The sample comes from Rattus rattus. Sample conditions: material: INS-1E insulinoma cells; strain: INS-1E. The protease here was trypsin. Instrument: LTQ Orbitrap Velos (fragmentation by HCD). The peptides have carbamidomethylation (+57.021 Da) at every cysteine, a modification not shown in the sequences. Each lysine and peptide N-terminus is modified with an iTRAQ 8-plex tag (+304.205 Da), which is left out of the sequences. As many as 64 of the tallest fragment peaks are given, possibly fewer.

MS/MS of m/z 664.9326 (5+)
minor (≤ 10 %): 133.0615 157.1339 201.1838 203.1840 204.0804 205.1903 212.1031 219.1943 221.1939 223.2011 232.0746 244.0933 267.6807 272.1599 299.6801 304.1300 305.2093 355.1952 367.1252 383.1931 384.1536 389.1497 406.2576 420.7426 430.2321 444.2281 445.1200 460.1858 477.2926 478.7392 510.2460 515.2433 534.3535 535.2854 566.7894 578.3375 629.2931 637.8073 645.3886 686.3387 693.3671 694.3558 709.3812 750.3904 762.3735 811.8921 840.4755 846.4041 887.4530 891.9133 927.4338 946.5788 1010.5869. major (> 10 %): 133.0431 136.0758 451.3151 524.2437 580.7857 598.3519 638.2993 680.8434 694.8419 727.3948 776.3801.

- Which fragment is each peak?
  451.3151 is y1; 598.3519 is y2; 299.6801 is y2 2+; 727.3948 is y3; 840.4755 is y4; 420.7426 is y4 2+; 1010.5869 is y6; 406.2576 is b1; 477.2926 is b2; 578.3375 is b3; 693.3671 is b4; 750.3904 is b5; 887.4530 is b6; 444.2281 is b6 2+; 524.2437 is b7 2+; 580.7857 is b8 2+; 638.2993 is b9 2+; 694.8419 is b10 2+; 776.3801 is b11 2+; 811.8921 is b12 2+; 891.9133 is b13 2+; 927.4338 is b14 2+; 534.3535 is y2-CH4SO; 267.6807 is y2-CH4SO 2+; 709.3812 is y3-H2O; 355.1952 is y3-H2O 2+; 946.5788 is y6-CH4SO; 515.2433 is b7-H2O 2+; 629.2931 is b9-H2O 2+; 204.0804 is int AC-CO; 232.0746 is int AC; 244.0933 is int DQ; 272.1599 is int TGL; 389.1497 is int CID; 460.1858 is int CALD; 133.0431 is imm(C(cam)); 136.0758 is imm(Y); 305.2093 is tag ion

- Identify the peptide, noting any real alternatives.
  1. TATN(+0.98)GHCIDIYACALDQTGLLEM(+15.99)K (confident)

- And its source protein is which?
  Protein transport protein SEC23 (Sec23b, A0A8I5ZKS5, Rattus norvegicus), residues 340 to 363 (other genes whose proteins hold it: 1).

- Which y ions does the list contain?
  y1, y2, y3, y4 and y6.

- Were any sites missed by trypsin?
  There are none.

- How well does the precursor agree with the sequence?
  Since the calculated m/z is 664.9342, the error works out to -2.5 ppm.